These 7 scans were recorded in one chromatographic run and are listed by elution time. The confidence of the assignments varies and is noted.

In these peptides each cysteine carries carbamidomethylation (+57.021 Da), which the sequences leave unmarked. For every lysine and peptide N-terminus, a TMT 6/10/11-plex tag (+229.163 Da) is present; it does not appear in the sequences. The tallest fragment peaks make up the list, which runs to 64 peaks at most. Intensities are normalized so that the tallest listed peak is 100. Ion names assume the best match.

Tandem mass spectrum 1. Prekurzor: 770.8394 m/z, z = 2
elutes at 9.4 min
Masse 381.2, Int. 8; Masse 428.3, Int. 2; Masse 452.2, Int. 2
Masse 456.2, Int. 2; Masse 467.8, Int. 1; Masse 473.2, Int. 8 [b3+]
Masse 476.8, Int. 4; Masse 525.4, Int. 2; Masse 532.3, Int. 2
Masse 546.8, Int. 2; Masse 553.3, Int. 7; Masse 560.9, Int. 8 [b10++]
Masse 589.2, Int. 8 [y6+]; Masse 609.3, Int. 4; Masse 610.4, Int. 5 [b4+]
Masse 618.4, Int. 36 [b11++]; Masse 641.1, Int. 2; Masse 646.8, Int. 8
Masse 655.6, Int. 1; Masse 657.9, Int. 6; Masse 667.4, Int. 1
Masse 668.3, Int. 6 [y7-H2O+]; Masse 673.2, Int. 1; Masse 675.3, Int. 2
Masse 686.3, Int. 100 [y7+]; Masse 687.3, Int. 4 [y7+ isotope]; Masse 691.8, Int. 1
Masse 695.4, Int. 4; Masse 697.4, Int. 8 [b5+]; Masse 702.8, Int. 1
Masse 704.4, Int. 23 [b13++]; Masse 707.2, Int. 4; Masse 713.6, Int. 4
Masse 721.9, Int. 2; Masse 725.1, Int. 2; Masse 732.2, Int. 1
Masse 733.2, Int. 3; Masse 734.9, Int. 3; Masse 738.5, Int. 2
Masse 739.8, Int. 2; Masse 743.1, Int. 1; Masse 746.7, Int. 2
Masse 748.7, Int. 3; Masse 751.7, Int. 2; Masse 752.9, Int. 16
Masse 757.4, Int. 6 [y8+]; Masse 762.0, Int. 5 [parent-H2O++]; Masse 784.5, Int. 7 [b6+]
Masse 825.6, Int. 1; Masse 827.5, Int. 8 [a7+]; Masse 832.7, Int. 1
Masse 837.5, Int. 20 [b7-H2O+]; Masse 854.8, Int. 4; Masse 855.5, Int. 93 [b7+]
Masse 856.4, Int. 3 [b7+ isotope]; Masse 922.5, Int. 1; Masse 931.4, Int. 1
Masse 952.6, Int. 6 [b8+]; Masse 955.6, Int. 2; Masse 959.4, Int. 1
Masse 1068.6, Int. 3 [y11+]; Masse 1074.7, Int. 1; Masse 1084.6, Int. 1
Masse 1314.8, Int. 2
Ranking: {"GADHSSAPPADGDD": 0.99}
Mods: only the fixed ones
Matched intensity: 74%
Protein's organism: Homo sapiens
Precursor neutral mass: 1539.664 Da
Stretches of unproven order: G1-D3, P9-A10, G12-D13

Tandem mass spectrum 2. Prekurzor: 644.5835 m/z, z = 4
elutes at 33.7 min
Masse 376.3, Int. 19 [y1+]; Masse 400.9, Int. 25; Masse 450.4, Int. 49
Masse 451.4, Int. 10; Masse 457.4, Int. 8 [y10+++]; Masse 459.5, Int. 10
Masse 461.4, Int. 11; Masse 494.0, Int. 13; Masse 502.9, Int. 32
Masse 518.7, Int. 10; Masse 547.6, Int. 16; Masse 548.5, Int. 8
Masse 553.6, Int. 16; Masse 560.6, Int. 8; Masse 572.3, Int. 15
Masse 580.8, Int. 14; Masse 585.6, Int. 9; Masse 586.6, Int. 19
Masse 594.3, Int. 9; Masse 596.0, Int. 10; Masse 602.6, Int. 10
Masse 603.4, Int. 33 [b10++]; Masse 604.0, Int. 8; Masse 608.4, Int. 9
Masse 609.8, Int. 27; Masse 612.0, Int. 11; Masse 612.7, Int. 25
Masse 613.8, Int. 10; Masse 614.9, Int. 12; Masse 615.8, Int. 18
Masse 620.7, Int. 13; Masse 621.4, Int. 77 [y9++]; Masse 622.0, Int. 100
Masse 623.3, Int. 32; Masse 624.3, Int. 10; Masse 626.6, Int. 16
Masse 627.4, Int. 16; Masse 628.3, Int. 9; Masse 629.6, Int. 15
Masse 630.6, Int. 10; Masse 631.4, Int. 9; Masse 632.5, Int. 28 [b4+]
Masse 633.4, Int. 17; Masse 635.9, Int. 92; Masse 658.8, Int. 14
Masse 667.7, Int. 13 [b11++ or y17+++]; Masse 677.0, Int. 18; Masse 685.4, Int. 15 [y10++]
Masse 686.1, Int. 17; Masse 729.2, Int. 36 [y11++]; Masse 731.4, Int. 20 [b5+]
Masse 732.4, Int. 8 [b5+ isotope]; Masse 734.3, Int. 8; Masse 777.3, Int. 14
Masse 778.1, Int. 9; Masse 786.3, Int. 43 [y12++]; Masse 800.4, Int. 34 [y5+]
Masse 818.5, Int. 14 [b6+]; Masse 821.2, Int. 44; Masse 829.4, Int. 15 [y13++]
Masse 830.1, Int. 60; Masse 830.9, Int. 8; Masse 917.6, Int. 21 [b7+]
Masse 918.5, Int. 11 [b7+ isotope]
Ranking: {"EESGVSVSNSQPTNESHSIK with an M+1 precursor": 0.98}
Mods: only the fixed ones
Matched intensity: 29%
Protein's organism: Homo sapiens
Precursor neutral mass: 2574.305 Da (M+1 peak)
Stretches of unproven order: E1-G4, P12-E15, S16-I19

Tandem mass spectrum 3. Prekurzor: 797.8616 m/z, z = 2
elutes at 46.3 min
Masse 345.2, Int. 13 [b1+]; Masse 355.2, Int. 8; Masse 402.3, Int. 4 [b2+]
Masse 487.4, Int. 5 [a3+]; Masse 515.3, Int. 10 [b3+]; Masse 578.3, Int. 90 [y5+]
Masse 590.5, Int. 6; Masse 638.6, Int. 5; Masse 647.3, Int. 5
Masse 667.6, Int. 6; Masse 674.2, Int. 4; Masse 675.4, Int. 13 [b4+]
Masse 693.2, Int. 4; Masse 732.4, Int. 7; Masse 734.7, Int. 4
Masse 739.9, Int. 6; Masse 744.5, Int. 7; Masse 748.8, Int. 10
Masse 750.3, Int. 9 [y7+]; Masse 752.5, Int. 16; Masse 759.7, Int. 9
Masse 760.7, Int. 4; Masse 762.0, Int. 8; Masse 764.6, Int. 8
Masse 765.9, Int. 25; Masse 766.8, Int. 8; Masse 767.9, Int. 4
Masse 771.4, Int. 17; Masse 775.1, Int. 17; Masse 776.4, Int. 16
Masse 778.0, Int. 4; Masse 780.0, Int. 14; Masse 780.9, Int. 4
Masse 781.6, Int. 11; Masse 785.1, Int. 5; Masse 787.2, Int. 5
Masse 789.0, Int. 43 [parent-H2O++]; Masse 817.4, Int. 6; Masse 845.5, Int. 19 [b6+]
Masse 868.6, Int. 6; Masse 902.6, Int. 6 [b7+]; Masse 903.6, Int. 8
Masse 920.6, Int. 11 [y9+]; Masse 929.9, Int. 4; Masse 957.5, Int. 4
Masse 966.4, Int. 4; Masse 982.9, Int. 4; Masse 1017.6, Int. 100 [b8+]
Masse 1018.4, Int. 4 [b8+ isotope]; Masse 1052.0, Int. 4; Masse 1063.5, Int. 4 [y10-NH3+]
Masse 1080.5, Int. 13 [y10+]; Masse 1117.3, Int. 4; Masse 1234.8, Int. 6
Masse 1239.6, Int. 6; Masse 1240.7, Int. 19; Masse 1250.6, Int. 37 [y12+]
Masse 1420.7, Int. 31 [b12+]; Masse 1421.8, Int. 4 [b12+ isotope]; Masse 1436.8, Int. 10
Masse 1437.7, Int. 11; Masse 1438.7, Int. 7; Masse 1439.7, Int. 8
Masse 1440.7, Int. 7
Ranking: {"DGLCGLGN(deam)GCADR": 0.99}
Mods: deamidation on N8
Matched intensity: 54%
Protein's organism: Homo sapiens
Precursor neutral mass: 1593.709 Da
Stretches of unproven order: G5-L6, G9-D12

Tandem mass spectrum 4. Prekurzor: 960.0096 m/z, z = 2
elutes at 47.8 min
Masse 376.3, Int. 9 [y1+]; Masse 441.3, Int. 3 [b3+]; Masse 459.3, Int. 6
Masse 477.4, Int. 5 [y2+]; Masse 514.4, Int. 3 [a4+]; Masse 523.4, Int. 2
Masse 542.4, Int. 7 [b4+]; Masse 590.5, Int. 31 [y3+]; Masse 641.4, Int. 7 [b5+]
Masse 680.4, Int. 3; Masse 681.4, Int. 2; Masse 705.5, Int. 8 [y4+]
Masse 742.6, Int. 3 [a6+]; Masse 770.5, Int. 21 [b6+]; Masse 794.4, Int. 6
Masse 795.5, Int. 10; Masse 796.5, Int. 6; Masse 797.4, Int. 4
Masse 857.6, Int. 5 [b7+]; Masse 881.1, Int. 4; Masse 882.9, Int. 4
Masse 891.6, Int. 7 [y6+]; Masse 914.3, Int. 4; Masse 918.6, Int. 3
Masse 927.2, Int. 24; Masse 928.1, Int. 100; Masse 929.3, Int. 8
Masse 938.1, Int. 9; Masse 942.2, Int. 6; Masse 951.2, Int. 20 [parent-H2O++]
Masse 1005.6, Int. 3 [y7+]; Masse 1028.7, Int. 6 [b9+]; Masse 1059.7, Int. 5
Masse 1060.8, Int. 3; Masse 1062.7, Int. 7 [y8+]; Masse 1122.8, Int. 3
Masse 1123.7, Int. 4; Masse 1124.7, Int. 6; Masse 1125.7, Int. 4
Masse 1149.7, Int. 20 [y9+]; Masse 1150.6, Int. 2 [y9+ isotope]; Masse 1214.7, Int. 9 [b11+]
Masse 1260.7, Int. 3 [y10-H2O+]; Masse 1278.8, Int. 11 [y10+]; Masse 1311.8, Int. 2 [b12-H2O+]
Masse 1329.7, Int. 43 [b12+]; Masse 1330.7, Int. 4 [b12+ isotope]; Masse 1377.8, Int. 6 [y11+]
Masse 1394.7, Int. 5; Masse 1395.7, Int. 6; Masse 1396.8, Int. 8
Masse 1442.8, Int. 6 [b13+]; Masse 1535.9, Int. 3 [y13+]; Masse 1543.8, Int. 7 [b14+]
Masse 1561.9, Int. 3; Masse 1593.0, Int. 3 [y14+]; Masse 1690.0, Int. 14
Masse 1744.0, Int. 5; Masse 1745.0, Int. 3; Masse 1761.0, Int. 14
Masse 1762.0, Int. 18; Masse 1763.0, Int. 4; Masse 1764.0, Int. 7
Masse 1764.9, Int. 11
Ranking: {"PGGTVESGNGEDLTK": 0.99}
Mods: only the fixed ones
Matched intensity: 45%
Protein's organism: Homo sapiens
Precursor neutral mass: 1918.005 Da
Stretches of unproven order: G10-E11

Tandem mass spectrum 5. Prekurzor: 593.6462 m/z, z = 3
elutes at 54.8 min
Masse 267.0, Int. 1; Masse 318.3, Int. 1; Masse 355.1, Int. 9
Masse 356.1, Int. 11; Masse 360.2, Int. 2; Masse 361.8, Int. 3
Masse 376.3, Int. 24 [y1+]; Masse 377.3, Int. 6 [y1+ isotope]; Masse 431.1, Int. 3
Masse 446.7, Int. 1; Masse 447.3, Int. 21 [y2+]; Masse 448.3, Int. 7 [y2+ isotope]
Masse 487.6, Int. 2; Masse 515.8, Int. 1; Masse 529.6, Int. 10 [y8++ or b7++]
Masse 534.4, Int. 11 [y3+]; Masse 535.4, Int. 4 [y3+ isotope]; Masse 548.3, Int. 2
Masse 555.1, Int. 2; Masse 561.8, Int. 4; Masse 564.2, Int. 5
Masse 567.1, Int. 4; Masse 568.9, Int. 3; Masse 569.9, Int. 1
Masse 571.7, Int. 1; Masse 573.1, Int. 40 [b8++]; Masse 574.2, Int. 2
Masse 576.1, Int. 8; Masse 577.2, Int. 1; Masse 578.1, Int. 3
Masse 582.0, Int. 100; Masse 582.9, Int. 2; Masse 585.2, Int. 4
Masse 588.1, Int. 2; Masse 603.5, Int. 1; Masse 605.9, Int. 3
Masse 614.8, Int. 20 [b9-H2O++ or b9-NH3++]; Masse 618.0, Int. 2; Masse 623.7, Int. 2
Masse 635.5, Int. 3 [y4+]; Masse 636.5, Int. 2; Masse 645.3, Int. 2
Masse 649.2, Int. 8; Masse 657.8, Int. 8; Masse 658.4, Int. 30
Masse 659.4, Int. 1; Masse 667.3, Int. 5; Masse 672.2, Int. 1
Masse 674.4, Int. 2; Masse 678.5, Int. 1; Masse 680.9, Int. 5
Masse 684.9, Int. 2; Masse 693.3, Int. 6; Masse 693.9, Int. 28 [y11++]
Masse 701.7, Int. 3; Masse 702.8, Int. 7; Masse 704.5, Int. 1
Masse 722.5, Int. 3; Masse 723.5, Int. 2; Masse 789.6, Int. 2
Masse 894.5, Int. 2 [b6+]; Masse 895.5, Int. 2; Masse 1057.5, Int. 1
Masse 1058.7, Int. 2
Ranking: {"YTVEN(deam)GYSTSAK": 0.50}
Precursor neutral mass: 1777.917 Da

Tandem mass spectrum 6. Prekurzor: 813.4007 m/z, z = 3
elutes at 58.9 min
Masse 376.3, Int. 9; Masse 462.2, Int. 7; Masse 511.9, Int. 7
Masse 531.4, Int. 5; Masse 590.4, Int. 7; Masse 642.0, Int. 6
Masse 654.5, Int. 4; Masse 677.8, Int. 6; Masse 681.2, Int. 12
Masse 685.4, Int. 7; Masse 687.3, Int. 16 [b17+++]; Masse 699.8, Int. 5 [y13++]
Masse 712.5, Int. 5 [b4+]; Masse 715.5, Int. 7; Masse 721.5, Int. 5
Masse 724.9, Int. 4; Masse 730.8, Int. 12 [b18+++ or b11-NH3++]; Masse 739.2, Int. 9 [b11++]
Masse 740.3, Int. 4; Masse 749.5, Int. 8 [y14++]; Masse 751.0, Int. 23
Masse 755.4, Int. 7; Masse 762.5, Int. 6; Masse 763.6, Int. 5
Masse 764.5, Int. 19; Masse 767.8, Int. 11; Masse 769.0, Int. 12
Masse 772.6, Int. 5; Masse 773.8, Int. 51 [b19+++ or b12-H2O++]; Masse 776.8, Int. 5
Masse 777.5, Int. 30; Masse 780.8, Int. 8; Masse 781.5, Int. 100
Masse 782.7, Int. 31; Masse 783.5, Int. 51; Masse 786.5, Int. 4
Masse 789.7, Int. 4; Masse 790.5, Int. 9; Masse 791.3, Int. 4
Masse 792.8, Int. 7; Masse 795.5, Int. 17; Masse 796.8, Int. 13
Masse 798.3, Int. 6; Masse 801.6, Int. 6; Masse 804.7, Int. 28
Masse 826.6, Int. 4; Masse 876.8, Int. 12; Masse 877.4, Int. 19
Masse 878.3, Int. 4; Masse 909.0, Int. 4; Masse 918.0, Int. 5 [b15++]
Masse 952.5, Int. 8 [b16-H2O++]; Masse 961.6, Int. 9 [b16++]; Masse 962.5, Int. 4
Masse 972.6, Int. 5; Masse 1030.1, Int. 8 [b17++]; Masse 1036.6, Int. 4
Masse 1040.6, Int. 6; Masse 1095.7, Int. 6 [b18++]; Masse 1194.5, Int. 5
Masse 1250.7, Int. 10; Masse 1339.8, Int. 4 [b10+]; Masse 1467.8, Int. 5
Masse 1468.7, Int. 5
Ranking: {"EQPQQTVIADHSLSASHMET": 0.99}
Mods: only the fixed ones
Matched intensity: 20%
Protein's organism: Homo sapiens
Precursor neutral mass: 2437.180 Da
Stretches of unproven order: E1-Q4, Q5-T6, I8-D10, S12-A15, E19-T20

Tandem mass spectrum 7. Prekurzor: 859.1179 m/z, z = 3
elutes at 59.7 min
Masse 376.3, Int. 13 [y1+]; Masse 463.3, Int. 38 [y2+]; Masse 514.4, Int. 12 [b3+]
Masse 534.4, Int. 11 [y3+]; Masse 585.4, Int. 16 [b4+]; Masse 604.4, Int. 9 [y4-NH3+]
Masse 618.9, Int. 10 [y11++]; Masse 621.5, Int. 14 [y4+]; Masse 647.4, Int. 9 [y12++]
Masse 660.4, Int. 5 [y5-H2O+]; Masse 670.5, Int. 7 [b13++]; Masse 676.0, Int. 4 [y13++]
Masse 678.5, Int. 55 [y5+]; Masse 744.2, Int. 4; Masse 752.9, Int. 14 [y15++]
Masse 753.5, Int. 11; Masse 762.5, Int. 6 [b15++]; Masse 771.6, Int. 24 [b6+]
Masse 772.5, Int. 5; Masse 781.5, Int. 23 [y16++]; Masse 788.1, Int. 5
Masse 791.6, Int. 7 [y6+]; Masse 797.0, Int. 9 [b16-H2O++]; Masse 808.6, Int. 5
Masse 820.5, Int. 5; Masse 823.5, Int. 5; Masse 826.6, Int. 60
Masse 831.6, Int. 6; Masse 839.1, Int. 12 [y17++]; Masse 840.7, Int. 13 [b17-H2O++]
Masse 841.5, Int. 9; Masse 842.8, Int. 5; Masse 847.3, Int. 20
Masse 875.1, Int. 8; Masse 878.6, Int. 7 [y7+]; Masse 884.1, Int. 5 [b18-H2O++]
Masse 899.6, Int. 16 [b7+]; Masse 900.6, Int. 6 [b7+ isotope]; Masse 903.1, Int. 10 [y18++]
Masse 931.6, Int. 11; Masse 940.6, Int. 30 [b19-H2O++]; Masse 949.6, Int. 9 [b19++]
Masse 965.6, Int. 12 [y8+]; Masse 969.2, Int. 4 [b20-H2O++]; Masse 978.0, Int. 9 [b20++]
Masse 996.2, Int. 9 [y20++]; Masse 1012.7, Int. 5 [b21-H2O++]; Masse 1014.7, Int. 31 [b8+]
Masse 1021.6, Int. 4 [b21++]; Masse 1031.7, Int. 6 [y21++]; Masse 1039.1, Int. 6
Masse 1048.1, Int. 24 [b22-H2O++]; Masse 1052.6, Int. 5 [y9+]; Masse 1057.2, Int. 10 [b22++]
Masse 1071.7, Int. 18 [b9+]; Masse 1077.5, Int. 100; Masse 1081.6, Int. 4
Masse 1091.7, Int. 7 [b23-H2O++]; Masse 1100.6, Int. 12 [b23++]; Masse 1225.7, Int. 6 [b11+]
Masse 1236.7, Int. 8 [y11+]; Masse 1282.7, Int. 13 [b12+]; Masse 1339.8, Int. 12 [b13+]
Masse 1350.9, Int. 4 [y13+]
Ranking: {"NAVASVQN(deam)GPGGGPSSSSIGSASK": 0.95}
Mods: deamidation on N8
Matched intensity: 69%
Protein's organism: Homo sapiens
Precursor neutral mass: 2574.332 Da
Stretches of unproven order: N1-V3, S5-V6, P10-G11, P14-S15

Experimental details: Source species: Homo sapiens. Conditions of this sample: run type: fraction series; strain: Jurkat; material: cells; health: T-cell acute lymphoblastic leukemia cell line; time: 4 hours; tmt channels: vehicle (DMSO) x3, ALV1 1 µM, ALV2 1 µM; fraction: 18. Proteins were proteolysed with trypsin. These are CID spectra acquired on Orbitrap Fusion Lumos. MS2 resolution: low (0.5 m/z tolerance).